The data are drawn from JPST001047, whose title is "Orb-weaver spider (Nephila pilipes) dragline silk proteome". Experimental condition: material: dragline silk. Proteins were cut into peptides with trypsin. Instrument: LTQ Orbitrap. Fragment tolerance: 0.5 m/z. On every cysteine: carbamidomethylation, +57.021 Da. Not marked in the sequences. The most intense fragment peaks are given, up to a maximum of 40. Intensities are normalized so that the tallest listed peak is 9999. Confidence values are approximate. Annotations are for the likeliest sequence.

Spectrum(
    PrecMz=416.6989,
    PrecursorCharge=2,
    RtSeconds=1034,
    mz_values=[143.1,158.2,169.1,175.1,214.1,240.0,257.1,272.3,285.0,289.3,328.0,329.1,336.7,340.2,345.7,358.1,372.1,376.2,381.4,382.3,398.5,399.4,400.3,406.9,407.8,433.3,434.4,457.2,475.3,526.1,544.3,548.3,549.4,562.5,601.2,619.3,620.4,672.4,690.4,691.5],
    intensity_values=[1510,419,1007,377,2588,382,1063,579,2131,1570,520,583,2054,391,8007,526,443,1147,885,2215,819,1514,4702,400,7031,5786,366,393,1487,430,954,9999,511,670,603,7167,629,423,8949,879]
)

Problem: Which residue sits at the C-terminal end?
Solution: R (arginine).

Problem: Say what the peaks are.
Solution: b2 = 143.1, y1-17 = 158.2, y1 = 175.1, b3 = 214.1, a4 = 257.1, b4 = 285.0, y3 = 289.3, y8-18^2+ = 336.7, y8^2+ = 345.7, y4-18 = 358.1, y4 = 376.2, y9^2+ = 381.4, b5-18 = 382.3, b5 = 400.3, parent-18^2+ = 407.8, y5 = 433.3, y5 M+1 = 434.4, b6 = 457.2, b7 = 544.3, y6 = 548.3, y6 M+1 = 549.4, b8 = 601.2, y7 = 619.3, y7 M+1 = 620.4, y8-18 = 672.4, y8 = 690.4, y8 M+1 = 691.5

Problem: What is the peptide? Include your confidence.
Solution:
1) AAAADGSGGR, probability 99%

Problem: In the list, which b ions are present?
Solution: b2, b3, b4, b5, b6, b7 and b8.